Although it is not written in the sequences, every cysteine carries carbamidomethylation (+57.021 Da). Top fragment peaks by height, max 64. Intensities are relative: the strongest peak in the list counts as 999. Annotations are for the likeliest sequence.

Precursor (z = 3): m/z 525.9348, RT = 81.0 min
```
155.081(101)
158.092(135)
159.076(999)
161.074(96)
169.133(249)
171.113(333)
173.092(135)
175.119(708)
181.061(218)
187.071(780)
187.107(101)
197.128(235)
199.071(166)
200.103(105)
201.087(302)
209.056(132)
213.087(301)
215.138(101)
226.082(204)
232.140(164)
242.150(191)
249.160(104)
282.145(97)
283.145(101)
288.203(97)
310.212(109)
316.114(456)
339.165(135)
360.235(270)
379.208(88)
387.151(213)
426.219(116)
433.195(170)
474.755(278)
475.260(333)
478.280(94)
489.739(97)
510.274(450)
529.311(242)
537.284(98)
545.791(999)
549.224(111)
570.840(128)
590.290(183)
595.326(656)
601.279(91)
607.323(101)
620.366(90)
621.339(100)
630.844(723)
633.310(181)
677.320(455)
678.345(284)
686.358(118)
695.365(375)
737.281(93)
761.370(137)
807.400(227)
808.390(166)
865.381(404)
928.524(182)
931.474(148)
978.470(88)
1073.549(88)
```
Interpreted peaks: 175.119 -> y1 +R; 474.755 -> y8^2+; 510.274 -> y9^2+ +A; 545.791 -> y10^2+ +A; 595.326 -> y11^2+ +V; 630.844 -> y12^2+ +A; 695.365 -> y13^2+ +E; 187.071 -> b2 +DA; 316.114 -> b3 +E; 387.151 -> b4 +A; 158.092 -> y1-17; 633.310 -> y5-17; 761.370 -> y6-17; 931.474 -> y8-17; 1073.549 -> y10-17; 686.358 -> y13-18^2+; 159.076 -> a2; 171.113 -> internal AV; 173.092 -> internal AE-28; 200.103 -> internal AAG; 201.087 -> internal AE; 475.260 -> y8^2+ isotope
Plausible peptides:
- DAEAVAAGLQGFRDR (prob. 0.99)
Modifications: none | Molecular formula: C66H106N22O23 | Calculated mass: 1574.7801 Da | Error: +1.6 ppm | Intensity explained: 56% | Bonds covered: 7 of 14 | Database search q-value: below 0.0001 | Organism: Ruegeria pomeroyi | Measured neutral mass: 1574.783 Da
Likely also present: AGIEAEVFGR, charge 2, m/z 524.78; its peaks: 232.140 -> y2; 242.150 -> b3; 379.208 -> y3; 478.280 -> y4; 607.323 -> y5; 807.400 -> y7

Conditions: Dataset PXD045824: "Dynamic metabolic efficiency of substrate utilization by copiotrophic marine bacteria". Organisms in this study: Alteromonas macleodii and Ruegeria pomeroyi DSS-3. Conditions of this sample: strain: DSS-3; material: cells; medium: glucose + acetate. Protein digestion was performed with trypsin. Mass spectrometer used: Orbitrap Fusion.